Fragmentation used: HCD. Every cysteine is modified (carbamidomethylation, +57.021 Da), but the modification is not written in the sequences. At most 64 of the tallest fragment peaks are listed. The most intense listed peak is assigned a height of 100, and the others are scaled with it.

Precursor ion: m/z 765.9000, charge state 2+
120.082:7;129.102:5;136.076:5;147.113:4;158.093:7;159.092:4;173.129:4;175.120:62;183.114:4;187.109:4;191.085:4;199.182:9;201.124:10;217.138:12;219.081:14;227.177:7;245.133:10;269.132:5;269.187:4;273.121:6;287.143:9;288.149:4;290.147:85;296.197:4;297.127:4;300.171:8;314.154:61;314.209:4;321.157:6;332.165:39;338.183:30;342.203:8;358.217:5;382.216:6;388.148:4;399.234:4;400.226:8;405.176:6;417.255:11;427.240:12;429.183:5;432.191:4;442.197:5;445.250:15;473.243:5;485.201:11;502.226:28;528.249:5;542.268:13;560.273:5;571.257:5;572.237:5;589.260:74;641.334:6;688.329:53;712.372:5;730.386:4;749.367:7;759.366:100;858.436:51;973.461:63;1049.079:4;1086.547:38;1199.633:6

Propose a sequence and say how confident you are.
LSMLLDVAVSPDDR (0.99)

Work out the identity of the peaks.
m/z 158.093: y1-17
m/z 173.129: a2
m/z 175.120: y1
m/z 183.114: b2-18
m/z 187.109: VS internal
m/z 191.085: SM-28 internal
m/z 199.182: LL-28 internal
m/z 201.124: b2
m/z 217.138: ML-28 internal
m/z 219.081: SM internal
m/z 227.177: LL internal
m/z 245.133: ML internal
m/z 273.121: y2-17
m/z 290.147: y2
m/z 314.154: b3-18
m/z 332.165: b3
m/z 342.203: LLD internal
m/z 358.217: MLL internal
m/z 388.148: y3-17
m/z 405.176: y3
m/z 417.255: a4
m/z 427.240: b4-18
m/z 445.250: b4
m/z 473.243: MLLD internal
m/z 485.201: y4-17
m/z 502.226: y4
m/z 572.237: y5-17
m/z 589.260: y5
m/z 688.329: y6
m/z 759.366: y7
m/z 858.436: y8
m/z 973.461: y9
m/z 1086.547: y10
m/z 1199.633: y11

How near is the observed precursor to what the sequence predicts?
The m/z should be 765.8952 in theory, so the error is +6.2 ppm.

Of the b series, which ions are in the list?
b2, b3 and b4.

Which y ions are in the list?
y1, y2, y3, y4, y5, y6, y7, y8, y9, y10 and y11.

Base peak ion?
m/z 759.366 = y7; the last 7 residues (AVSPDDR), charge 1+.